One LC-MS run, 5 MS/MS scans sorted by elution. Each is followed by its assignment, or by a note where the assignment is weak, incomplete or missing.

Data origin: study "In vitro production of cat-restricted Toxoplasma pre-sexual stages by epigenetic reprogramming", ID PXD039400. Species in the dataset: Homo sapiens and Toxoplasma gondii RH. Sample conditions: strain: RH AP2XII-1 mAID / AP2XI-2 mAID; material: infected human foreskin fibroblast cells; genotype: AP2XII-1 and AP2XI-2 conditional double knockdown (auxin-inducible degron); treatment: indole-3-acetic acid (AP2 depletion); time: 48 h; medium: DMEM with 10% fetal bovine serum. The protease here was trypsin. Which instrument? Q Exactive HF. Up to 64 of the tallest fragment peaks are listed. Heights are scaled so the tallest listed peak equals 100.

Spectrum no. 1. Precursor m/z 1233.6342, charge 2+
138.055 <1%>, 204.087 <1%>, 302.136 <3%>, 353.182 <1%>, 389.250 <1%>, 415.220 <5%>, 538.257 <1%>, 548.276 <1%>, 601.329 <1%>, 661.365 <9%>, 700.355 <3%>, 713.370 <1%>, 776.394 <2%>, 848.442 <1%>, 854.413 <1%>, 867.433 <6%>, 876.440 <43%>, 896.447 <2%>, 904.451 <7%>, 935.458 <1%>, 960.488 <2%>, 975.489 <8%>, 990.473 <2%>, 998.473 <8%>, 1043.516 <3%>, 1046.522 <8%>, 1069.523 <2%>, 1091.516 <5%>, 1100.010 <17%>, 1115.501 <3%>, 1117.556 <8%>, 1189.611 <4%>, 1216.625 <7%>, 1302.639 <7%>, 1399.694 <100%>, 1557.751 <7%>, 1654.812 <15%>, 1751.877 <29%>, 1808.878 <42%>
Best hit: TAELIQGPPGTPGGAAAAGADLSAQSR as its M+2 isotope
P(correct): 99%
Close rivals: none in contention
Bond coverage: 15 of 26 | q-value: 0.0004 | Source protein: RNA binding motif-containing protein (BN1205_084980, A0A0F7V4G5)
Peaks accounted for:
138.055 <1%> <unknown>, 204.087 <1%> <unknown>, 302.136 <3%> <b3>, 353.182 <1%> <int. PPGT>, 389.250 <1%> <unknown>, 415.220 <5%> <b4>, 538.257 <1%> <unknown>, 548.276 <1%> <y5>, 601.329 <1%> <unknown>, 661.365 <9%> <y6>, 700.355 <3%> <y16^2>, 713.370 <1%> <unknown>, 776.394 <2%> <y7>, 848.442 <1%> <unknown>, 854.413 <1%> <unknown>, 867.433 <6%> <y20-H2O^2>, 876.440 <43%> <y20^2>, 896.447 <2%> <y21-NH3^2>, 904.451 <7%> <y9>, 935.458 <1%> <unknown>, 960.488 <2%> <unknown>, 975.489 <8%> <y10>, 990.473 <2%> <unknown>, 998.473 <8%> <unknown>, 1043.516 <3%> <unknown>, 1046.522 <8%> <y11>, 1069.523 <2%> <unknown>, 1091.516 <5%> <unknown>, 1100.010 <17%> <unknown>, 1115.501 <3%> <unknown>, 1117.556 <8%> <y12>, 1189.611 <4%> <unknown>, 1216.625 <7%> <unknown>, 1302.639 <7%> <y15>, 1399.694 <100%> <y16>, 1557.751 <7%> <y18>, 1654.812 <15%> <y19>, 1751.877 <29%> <y20>, 1808.878 <42%> <y21>

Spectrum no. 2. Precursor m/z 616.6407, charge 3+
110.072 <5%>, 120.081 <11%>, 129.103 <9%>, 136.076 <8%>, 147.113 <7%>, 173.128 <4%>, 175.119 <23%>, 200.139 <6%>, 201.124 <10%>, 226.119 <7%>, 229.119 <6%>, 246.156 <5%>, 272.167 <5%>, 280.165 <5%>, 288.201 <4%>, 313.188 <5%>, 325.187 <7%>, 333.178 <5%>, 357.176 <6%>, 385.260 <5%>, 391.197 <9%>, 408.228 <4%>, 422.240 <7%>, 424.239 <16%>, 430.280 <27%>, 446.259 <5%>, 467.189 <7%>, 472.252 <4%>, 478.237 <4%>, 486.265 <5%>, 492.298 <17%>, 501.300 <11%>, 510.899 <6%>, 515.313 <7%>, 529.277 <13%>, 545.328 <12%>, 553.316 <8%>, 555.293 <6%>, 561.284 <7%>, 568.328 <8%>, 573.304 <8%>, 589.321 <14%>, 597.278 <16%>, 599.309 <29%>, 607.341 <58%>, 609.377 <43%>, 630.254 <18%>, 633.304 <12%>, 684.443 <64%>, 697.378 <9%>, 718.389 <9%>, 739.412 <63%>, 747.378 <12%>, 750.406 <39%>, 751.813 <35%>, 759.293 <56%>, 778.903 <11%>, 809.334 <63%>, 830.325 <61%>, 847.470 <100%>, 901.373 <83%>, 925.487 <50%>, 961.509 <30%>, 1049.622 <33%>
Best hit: HVDDYEAAVPGGLTFQK as its M+1 isotope
P(correct): 99%
Close rivals: none in contention
Bond coverage: 7 of 16 | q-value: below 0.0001 | Source protein: Uncharacterized protein (BN1205_067710, V4ZBH1)
Peaks accounted for:
110.072 <5%> <H immonium>, 120.081 <11%> <F immonium>, 129.103 <9%> <y1-H2O>, 136.076 <8%> <Y immonium>, 147.113 <7%> <y1>, 173.128 <4%> <unknown>, 175.119 <23%> <unknown>, 200.139 <6%> <unknown>, 201.124 <10%> <unknown>, 226.119 <7%> <unknown>, 229.119 <6%> <unknown>, 246.156 <5%> <unknown>, 272.167 <5%> <unknown>, 280.165 <5%> <unknown>, 288.201 <4%> <unknown>, 313.188 <5%> <unknown>, 325.187 <7%> <int. AVPG>, 333.178 <5%> <unknown>, 357.176 <6%> <unknown>, 385.260 <5%> <unknown>, 391.197 <9%> <unknown>, 408.228 <4%> <unknown>, 422.240 <7%> <y3>, 424.239 <16%> <y8^2>, 430.280 <27%> <unknown>, 446.259 <5%> <unknown>, 467.189 <7%> <b4>, 472.252 <4%> <unknown>, 478.237 <4%> <unknown>, 486.265 <5%> <unknown>, 492.298 <17%> <unknown>, 501.300 <11%> <unknown>, 510.899 <6%> <unknown>, 515.313 <7%> <unknown>, 529.277 <13%> <unknown>, 545.328 <12%> <unknown>, 553.316 <8%> <unknown>, 555.293 <6%> <unknown>, 561.284 <7%> <unknown>, 568.328 <8%> <unknown>, 573.304 <8%> <int. PGGLTF>, 589.321 <14%> <unknown>, 597.278 <16%> <unknown>, 599.309 <29%> <unknown>, 607.341 <58%> <unknown>, 609.377 <43%> <unknown>, 630.254 <18%> <b5>, 633.304 <12%> <unknown>, 684.443 <64%> <unknown>, 697.378 <9%> <unknown>, 718.389 <9%> <unknown>, 739.412 <63%> <unknown>, 747.378 <12%> <unknown>, 750.406 <39%> <unknown>, 751.813 <35%> <unknown>, 759.293 <56%> <b6>, 778.903 <11%> <unknown>, 809.334 <63%> <unknown>, 830.325 <61%> <unknown>, 847.470 <100%> <y8>, 901.373 <83%> <b8>, 925.487 <50%> <unknown>, 961.509 <30%> <unknown>, 1049.622 <33%> <unknown>

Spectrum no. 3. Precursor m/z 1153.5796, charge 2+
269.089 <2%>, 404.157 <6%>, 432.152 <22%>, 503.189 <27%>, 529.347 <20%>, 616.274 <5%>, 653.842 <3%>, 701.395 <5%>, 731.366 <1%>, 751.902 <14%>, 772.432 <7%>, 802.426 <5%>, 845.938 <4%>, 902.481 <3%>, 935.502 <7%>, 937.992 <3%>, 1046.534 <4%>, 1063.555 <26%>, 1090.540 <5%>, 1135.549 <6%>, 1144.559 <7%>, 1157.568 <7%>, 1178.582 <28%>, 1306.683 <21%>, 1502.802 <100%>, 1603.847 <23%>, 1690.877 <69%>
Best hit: N[Ammonia-loss]NGYAISTPVKDQYAGDGIAIR
P(correct): 35%
Close rivals: NN[Ammonia-loss]GYAISTPVKDQYAGDGIAIR (prob. 35%); other (prob. 30%)
Peaks accounted for for the leading candidate:
269.089 <2%> <b3>, 404.157 <6%> <a4>, 432.152 <22%> <b4>, 503.189 <27%> <b5>, 529.347 <20%> <y5>, 616.274 <5%> <b6>, 653.842 <3%> <y12^2>, 701.395 <5%> <y7>, 731.366 <1%> <unknown>, 751.902 <14%> <y14^2>, 772.432 <7%> <y8>, 802.426 <5%> <y15^2>, 845.938 <4%> <y16^2>, 902.481 <3%> <y17^2>, 935.502 <7%> <y9>, 937.992 <3%> <unknown>, 1046.534 <4%> <y10-NH3>, 1063.555 <26%> <y10>, 1090.540 <5%> <unknown>, 1135.549 <6%> <unknown>, 1144.559 <7%> <unknown>, 1157.568 <7%> <unknown>, 1178.582 <28%> <y11>, 1306.683 <21%> <y12>, 1502.802 <100%> <y14>, 1603.847 <23%> <y15>, 1690.877 <69%> <y16>

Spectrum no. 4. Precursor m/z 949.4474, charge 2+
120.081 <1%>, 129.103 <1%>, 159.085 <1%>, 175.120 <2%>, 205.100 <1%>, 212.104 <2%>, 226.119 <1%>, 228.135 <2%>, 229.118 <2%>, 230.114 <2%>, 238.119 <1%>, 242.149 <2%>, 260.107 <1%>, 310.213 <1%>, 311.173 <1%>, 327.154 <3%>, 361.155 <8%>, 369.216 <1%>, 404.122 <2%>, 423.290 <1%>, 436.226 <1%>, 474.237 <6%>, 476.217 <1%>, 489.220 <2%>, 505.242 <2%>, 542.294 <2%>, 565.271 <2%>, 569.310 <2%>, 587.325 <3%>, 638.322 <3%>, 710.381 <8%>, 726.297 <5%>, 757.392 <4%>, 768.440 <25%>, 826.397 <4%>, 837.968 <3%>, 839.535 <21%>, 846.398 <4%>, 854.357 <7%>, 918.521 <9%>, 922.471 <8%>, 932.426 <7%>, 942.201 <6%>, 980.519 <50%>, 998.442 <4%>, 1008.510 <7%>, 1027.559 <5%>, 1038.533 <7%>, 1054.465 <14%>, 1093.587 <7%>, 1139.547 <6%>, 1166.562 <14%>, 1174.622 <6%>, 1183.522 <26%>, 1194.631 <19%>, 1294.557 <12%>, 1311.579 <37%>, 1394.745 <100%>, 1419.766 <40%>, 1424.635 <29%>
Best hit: TMQLLQETVQGNGETQV and a sodium ion in place of a proton (+21.982 Da), position not fixed by the fragments
P(correct): 40%
Close rivals: other (prob. 60%)
Peaks accounted for:
120.081 <1%> <unknown>, 129.103 <1%> <unknown>, 159.085 <1%> <unknown>, 175.120 <2%> <unknown>, 205.100 <1%> <a2>, 212.104 <2%> <unknown>, 226.119 <1%> <unknown>, 228.135 <2%> <y2-H2O>, 229.118 <2%> <y2-NH3>, 230.114 <2%> <unknown>, 238.119 <1%> <unknown>, 242.149 <2%> <unknown>, 260.107 <1%> <unknown>, 310.213 <1%> <unknown>, 311.173 <1%> <unknown>, 327.154 <3%> <unknown>, 361.155 <8%> <b3>, 369.216 <1%> <unknown>, 404.122 <2%> <unknown>, 423.290 <1%> <unknown>, 436.226 <1%> <unknown>, 474.237 <6%> <b4>, 476.217 <1%> <unknown>, 489.220 <2%> <unknown>, 505.242 <2%> <unknown>, 542.294 <2%> <unknown>, 565.271 <2%> <unknown>, 569.310 <2%> <b5-H2O>, 587.325 <3%> <b5>, 638.322 <3%> <unknown>, 710.381 <8%> <unknown>, 726.297 <5%> <y7>, 757.392 <4%> <unknown>, 768.440 <25%> <unknown>, 826.397 <4%> <b7-H2O>, 837.968 <3%> <unknown>, 839.535 <21%> <unknown>, 846.398 <4%> <unknown>, 854.357 <7%> <y8>, 918.521 <9%> <unknown>, 922.471 <8%> <unknown>, 932.426 <7%> <unknown>, 942.201 <6%> <unknown>, 980.519 <50%> <unknown>, 998.442 <4%> <unknown>, 1008.510 <7%> <unknown>, 1027.559 <5%> <unknown>, 1038.533 <7%> <unknown>, 1054.465 <14%> <y10>, 1093.587 <7%> <unknown>, 1139.547 <6%> <unknown>, 1166.562 <14%> <unknown>, 1174.622 <6%> <unknown>, 1183.522 <26%> <y11>, 1194.631 <19%> <unknown>, 1294.557 <12%> <y12-NH3>, 1311.579 <37%> <y12>, 1394.745 <100%> <unknown>, 1419.766 <40%> <unknown>, 1424.635 <29%> <y13>

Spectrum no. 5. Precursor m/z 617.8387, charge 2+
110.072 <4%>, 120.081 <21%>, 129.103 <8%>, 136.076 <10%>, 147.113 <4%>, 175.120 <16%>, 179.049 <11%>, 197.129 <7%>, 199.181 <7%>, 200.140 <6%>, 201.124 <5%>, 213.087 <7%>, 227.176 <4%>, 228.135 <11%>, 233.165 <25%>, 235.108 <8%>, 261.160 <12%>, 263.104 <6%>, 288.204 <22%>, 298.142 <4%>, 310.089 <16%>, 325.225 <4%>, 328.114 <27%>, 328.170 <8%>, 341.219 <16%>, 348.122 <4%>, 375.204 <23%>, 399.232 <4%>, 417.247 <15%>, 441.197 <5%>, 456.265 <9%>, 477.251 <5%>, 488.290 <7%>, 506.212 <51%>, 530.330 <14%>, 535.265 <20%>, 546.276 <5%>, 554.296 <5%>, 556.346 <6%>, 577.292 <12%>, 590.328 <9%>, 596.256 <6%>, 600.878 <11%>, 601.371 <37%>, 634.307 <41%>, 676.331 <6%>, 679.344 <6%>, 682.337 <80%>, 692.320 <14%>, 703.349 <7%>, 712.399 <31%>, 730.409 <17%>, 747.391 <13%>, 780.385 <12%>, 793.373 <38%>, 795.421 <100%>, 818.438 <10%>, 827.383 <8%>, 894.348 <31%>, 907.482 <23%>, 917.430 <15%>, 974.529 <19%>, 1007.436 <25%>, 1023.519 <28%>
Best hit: FLNLIKPVMC[Carbamidomethyl]
P(correct): 99%
Close rivals: none in contention
Precursor mass error: +1.2 ppm | Bond coverage: 7 of 9 | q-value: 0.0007 | Source protein: Protein transport protein Sec61 alpha subunit isoform 1, putative (BN1205_017200, B9PHN7)
Peaks accounted for:
110.072 <4%> <unknown>, 120.081 <21%> <F immonium>, 129.103 <8%> <unknown>, 136.076 <10%> <unknown>, 147.113 <4%> <unknown>, 175.120 <16%> <unknown>, 179.049 <11%> <y1>, 197.129 <7%> <unknown>, 199.181 <7%> <unknown>, 200.140 <6%> <unknown>, 201.124 <5%> <unknown>, 213.087 <7%> <unknown>, 227.176 <4%> <unknown>, 228.135 <11%> <unknown>, 233.165 <25%> <a2>, 235.108 <8%> <unknown>, 261.160 <12%> <b2>, 263.104 <6%> <unknown>, 288.204 <22%> <unknown>, 298.142 <4%> <unknown>, 310.089 <16%> <y2>, 325.225 <4%> <int. KPV>, 328.114 <27%> <unknown>, 328.170 <8%> <int. PVM>, 341.219 <16%> <int. LNL>, 348.122 <4%> <unknown>, 375.204 <23%> <b3>, 399.232 <4%> <unknown>, 417.247 <15%> <unknown>, 441.197 <5%> <unknown>, 456.265 <9%> <int. KPVM>, 477.251 <5%> <unknown>, 488.290 <7%> <b4>, 506.212 <51%> <y4>, 530.330 <14%> <unknown>, 535.265 <20%> <unknown>, 546.276 <5%> <unknown>, 554.296 <5%> <unknown>, 556.346 <6%> <unknown>, 577.292 <12%> <unknown>, 590.328 <9%> <unknown>, 596.256 <6%> <unknown>, 600.878 <11%> <unknown>, 601.371 <37%> <b5>, 634.307 <41%> <y5>, 676.331 <6%> <unknown>, 679.344 <6%> <unknown>, 682.337 <80%> <unknown>, 692.320 <14%> <unknown>, 703.349 <7%> <unknown>, 712.399 <31%> <unknown>, 730.409 <17%> <unknown>, 747.391 <13%> <y6>, 780.385 <12%> <unknown>, 793.373 <38%> <unknown>, 795.421 <100%> <unknown>, 818.438 <10%> <unknown>, 827.383 <8%> <unknown>, 894.348 <31%> <unknown>, 907.482 <23%> <unknown>, 917.430 <15%> <unknown>, 974.529 <19%> <unknown>, 1007.436 <25%> <unknown>, 1023.519 <28%> <unknown>